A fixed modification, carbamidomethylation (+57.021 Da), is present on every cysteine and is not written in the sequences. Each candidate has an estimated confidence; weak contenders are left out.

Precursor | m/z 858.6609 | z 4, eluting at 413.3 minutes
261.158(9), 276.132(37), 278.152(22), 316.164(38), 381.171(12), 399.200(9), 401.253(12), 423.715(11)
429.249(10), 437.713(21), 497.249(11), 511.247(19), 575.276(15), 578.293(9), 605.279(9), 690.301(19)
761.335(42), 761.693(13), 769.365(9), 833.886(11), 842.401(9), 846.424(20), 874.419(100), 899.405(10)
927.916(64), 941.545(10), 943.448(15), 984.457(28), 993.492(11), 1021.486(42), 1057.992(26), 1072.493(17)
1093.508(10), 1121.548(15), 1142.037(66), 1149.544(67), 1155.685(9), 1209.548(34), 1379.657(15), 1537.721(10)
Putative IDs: {"FRCPEALFQPAFLGMESAGIHETTYNSVMK": 0.99}
Calculated mass: 3430.6148 Da; Bonds covered: 19 of 29; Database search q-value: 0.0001; Source protein: Actin (actin, Q7YTV5); Residues the ladder does not order: F1-E5, S17-A18, G19-I20, T24-Y25, N26-V28, M29-K30
What each peak is: [(261.158, "int. LF"), (276.132, "int. FQ"), (278.152, "y2"), (316.164, "int. PAF"), (381.171, "b6^2"), (429.249, "int. PAFL"), (437.713, "b7^2"), (511.247, "b8^2"), (575.276, "b9^2"), (578.293, "y5"), (605.279, "y10^2"), (690.301, "b5"), (761.335, "b6"), (761.693, "y21^3"), (769.365, "y14^2"), (833.886, "y15^2"), (842.401, "y7"), (846.424, "a7"), (874.419, "b7"), (899.405, "y16^2"), (927.916, "y17^2"), (943.448, "y8"), (984.457, "y18^2"), (993.492, "a8"), (1021.486, "b8"), (1057.992, "y19^2"), (1072.493, "y9"), (1093.508, "y20^2"), (1121.548, "a9"), (1142.037, "y21^2"), (1149.544, "b9"), (1209.548, "y10"), (1379.657, "y12"), (1537.721, "y14")]

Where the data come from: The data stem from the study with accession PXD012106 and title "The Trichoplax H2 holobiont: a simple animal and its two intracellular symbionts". The origin of the sample is Trichoplax sp. H2. Experimental condition: material: whole animals. The digesting enzyme was trypsin. Fragmentation by HCD; spectra measured on Q Exactive.